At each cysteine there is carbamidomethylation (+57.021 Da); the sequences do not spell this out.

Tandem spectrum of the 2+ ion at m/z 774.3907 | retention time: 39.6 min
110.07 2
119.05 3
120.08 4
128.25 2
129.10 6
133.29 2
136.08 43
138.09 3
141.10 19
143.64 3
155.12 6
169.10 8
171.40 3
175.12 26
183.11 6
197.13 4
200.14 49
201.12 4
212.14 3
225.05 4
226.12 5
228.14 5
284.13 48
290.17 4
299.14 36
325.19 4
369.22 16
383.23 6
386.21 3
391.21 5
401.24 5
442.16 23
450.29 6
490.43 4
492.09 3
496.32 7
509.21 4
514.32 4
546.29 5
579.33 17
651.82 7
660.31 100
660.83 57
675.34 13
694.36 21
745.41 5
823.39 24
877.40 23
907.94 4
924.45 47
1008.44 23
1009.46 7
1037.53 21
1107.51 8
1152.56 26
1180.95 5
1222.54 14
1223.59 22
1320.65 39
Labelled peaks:
imm F	120.08
int. PA-CO	141.10
int. PA	169.10
y1	175.12
a2	200.14
b2	228.14
int. PAD	284.13
b3	325.19
y3	450.29
y4	579.33
y11-H2O^2	651.82
y11^2	660.83
y5	694.36
y6	823.39
y7	924.45
y8	1037.53
y9	1152.56
y10	1223.59
y11	1320.65
Match: NLPADITEDEFKR, probability 0.99
Modified residues: none; Theoretical neutral mass: 1546.7627 Da; Matched intensity: 51%; Protein: Splicing factor, proline- and glutamine-rich (SFPQ, P23246); Organism: Homo sapiens; Observed mass: 1546.767 Da

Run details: Sample source (organism): Homo sapiens. Fragmentation type: HCD.